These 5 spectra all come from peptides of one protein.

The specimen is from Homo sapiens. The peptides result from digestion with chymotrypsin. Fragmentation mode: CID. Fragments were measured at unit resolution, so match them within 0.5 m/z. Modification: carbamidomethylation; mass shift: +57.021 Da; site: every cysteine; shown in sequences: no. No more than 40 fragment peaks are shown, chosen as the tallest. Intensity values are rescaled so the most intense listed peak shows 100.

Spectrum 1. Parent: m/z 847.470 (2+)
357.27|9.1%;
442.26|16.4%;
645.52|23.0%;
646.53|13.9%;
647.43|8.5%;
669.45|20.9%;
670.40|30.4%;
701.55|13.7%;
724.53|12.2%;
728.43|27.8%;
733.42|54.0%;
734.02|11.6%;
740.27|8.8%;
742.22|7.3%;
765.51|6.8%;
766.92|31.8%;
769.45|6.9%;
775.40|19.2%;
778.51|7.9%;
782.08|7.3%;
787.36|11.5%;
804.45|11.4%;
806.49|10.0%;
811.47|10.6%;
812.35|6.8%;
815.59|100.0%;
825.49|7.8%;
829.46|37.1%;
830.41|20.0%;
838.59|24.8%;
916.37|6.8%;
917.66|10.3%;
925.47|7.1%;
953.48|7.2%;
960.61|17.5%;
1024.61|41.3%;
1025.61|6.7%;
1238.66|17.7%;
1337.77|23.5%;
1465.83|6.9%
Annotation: y3 = 357.27, y6 = 670.40, y7 = 769.45, y8 = 916.37, y12 = 1238.66, b8 = 778.51, b9 = 925.47, b10 = 1024.61, b13 = 1337.77, b13++ = 669.45, b14 = 1465.83, b14++ = 733.42, p-H2O++ = 838.59, b10 iso1 = 1025.61
What it could be:
1. LTIKGAGHM[Oxidation]VPTDKPL (confident)

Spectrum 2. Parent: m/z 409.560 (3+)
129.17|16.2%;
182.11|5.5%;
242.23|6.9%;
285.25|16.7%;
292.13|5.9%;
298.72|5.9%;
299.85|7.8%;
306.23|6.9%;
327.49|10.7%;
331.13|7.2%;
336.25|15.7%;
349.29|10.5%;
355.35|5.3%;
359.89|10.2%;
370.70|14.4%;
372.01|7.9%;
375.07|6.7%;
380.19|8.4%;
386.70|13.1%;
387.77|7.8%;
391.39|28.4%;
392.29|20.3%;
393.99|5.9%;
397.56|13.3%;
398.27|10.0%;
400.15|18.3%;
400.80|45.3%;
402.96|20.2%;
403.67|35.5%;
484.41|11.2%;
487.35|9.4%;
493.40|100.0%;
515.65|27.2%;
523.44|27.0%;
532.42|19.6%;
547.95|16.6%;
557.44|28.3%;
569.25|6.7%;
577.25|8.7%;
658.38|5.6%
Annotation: y1 = 182.11, y4 = 569.25, y4++ = 285.25, y9++ = 493.40, y10++ = 557.44, y10+++ = 372.01, b2 = 242.23, b7 = 658.38, b8++ = 398.27, b10++ = 523.44, y9-H2O++ = 484.41, y5++ or b10+++ = 349.29, p-H2O+++ = 403.67
What it could be:
1. LKGSGSKHLHY (confident)

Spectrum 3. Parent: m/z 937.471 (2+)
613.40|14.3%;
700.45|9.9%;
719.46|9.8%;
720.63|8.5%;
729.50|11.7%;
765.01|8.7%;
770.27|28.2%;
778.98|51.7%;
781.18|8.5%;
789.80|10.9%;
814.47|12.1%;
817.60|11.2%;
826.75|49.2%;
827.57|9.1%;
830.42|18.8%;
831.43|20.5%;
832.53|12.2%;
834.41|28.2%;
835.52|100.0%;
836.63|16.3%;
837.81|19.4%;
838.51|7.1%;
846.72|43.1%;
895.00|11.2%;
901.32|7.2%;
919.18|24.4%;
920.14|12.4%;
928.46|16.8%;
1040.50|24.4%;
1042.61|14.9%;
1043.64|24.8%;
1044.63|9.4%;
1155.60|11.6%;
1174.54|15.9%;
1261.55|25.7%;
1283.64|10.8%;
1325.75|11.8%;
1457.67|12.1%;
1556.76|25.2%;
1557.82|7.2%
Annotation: y5 = 613.40, y6 = 700.45, y7 = 814.47, y9 = 1040.50, y10 = 1155.60, y11 = 1283.64, b6 = 719.46, b7 = 834.41, b10 = 1174.54, b11 = 1261.55, b13 = 1457.67, b13++ = 729.50, b14 = 1556.76, b14++ = 778.98, b15++ = 835.52, p-H2O++ = 928.46, b14 iso1 = 1557.82
What it could be:
1. FVESQKDPENSPVVLW (confident)

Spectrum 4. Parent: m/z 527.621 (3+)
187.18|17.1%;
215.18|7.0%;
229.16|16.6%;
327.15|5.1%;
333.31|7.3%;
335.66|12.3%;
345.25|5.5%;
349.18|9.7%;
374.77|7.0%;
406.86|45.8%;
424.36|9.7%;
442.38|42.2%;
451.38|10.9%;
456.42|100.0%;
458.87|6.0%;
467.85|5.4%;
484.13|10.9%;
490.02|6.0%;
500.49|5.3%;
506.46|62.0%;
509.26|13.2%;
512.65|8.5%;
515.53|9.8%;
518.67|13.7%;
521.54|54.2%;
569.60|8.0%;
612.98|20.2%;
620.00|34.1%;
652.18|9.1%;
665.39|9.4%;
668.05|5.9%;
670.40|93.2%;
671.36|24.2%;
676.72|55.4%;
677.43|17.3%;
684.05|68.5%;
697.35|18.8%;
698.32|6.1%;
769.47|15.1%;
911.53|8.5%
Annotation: y2 = 229.16, y6 = 670.40, y6++ = 335.66, y7 = 769.47, y8++ = 458.87, y12++ = 620.00, y13++ = 684.05, b2 = 215.18, b7 = 665.39, b7++ = 333.31, b8++ = 406.86, b9 = 911.53, b12++ = 612.98, b13++ = 676.72, b14+++ = 484.13, b13-H2O++ = 668.05, a2 = 187.18, b9++ or y13+++ = 456.42, p-H2O+++ = 521.54, y6 iso1 = 671.36
What it could be:
1. TIKGAGHM[Oxidation]VPTDKPL (confident)

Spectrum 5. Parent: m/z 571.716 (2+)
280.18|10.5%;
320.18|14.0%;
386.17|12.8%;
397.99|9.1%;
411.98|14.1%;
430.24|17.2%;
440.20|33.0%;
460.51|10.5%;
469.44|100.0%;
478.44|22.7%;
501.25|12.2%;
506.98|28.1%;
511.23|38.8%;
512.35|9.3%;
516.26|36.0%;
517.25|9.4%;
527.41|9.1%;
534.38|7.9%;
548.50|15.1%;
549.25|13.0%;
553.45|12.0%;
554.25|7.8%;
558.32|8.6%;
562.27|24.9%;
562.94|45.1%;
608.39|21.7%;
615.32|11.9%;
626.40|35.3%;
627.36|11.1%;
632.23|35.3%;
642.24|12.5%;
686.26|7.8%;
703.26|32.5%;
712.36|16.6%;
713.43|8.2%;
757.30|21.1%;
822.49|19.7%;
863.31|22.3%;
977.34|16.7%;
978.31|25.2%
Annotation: y2 = 280.18, y3 = 440.20, y4 = 511.23, y5 = 642.24, y6 = 757.30, b4 = 386.17, b5 = 501.25, b6 = 632.23, b7 = 703.26, b8 = 863.31, b9 = 977.34, b7-NH3 = 686.26, p-H2O++ = 562.94, y4 iso1 = 512.35
What it could be:
1. NGDVDMACNF (confident)

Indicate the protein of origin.
Lysosomal protective protein (CTSA, P10619).

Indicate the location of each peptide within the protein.
LKGSGSKHLHY (54-64), FVESQKDPENSPVVLW (66-81), NGDVDMACNF (396-405), LTIKGAGHMVPTDKPL (450-465), TIKGAGHMVPTDKPL (451-465).

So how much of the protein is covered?
53 out of 480 residues (11%).